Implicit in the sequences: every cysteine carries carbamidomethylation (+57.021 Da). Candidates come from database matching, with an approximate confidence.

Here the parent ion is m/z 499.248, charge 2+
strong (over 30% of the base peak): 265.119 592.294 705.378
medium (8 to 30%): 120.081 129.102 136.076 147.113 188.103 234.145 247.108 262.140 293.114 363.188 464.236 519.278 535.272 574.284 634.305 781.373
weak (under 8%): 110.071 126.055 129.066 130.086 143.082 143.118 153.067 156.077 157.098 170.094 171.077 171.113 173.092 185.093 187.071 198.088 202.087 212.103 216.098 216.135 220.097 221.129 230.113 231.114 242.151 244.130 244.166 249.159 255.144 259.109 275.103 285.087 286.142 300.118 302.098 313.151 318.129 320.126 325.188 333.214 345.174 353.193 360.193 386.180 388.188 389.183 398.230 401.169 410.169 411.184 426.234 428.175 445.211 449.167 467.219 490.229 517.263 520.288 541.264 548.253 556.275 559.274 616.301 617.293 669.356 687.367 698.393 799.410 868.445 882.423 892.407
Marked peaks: 147.11 (y1), 262.14 (y2), 363.19 (y3), 464.24 (y4), 535.27 (y5), 592.29 (y6), 705.38 (y7), 353.19 (y7²⁺), 868.45 (y8), 293.11 (b2), 129.10 (y1-H2O), 130.09 (y1-NH3), 244.13 (y2-H2O), 345.17 (y3-H2O), 517.26 (y5-H2O), 574.28 (y6-H2O), 687.37 (y7-H2O), 275.10 (b2-H2O), 388.19 (b3-H2O), 445.21 (b4-H2O), 617.29 (b6-H2O), 265.12 (a2), 129.07 (internal GA), 143.12 (internal LG-CO), 171.11 (internal LG), 173.09 (internal AT), 212.10 (internal GAT-H2O), 230.11 (internal GAT), 242.15 (internal LGA), 300.12 (internal TTD-H2O), 318.13 (internal TTD), 136.08 (imm(Y))
First choice: EYLGATTDK [very strong]
Chemical formula: C43H68N10O17; Calculated mass: 996.4764 Da; Backbone bonds with an ion: 8 of 8; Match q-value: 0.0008; Protein's organism: Danio rerio

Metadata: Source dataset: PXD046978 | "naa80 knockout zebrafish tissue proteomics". Source species: Danio rerio. Sample conditions: material: gut; genotype: wild type. Cleavage enzyme: trypsin. MS/MS on Orbitrap Exploris 480, fragmentation by HCD.